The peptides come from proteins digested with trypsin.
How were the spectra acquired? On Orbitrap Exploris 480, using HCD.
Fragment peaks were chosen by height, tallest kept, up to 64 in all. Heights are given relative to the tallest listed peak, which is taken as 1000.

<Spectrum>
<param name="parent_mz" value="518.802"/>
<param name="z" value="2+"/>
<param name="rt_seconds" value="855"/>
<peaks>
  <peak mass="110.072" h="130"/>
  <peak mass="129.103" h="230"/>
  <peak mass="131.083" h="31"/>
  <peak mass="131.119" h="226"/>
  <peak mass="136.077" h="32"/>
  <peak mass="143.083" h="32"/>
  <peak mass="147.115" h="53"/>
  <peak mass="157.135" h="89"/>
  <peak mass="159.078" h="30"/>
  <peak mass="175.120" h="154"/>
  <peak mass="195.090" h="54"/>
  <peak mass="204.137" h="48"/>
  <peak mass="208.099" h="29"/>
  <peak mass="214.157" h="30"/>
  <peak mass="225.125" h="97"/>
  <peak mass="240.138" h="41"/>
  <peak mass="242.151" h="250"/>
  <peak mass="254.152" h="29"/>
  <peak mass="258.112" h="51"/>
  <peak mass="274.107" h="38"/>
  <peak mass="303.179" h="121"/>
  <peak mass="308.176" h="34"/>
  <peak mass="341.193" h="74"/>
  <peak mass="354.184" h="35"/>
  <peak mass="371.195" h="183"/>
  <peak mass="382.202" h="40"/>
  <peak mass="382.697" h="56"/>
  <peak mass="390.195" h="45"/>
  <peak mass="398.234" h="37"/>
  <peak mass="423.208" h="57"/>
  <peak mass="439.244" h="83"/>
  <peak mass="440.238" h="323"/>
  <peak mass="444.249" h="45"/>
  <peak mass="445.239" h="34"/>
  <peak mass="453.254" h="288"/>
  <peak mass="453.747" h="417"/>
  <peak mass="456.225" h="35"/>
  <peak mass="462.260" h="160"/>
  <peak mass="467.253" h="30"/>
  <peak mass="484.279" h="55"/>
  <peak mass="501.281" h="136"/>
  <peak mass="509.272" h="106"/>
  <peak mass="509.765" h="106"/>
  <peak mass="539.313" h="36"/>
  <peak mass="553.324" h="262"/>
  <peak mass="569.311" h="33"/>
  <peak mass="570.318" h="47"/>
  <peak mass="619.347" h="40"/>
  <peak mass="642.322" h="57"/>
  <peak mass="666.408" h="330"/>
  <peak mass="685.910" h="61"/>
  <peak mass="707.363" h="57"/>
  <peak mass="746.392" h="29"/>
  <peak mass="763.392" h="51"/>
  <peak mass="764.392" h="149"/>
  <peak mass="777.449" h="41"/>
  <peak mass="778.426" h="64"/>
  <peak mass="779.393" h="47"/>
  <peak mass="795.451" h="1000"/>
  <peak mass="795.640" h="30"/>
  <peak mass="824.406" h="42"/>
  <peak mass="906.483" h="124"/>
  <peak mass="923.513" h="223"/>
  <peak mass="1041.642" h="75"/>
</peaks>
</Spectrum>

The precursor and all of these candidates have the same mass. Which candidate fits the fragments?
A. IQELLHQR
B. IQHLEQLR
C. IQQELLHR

Answer: A, IQELLHQR.

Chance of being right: 0.99
Assigned peaks: 110.072 imm H, 175.120 y1, 214.157 a2, 225.125 b2-NH3, 242.151 b2, 258.112 int. QE, 303.179 y2, 371.195 b3, 398.234 y6^2, 423.208 y3-NH3, 440.238 y3, 453.254 y7-H2O^2, 453.747 y7-NH3^2, 462.260 y7^2, 467.253 b4-NH3, 484.279 b4, 553.324 y4, 666.408 y5, 778.426 y6-NH3, 795.451 y6, 906.483 y7-NH3, 923.513 y7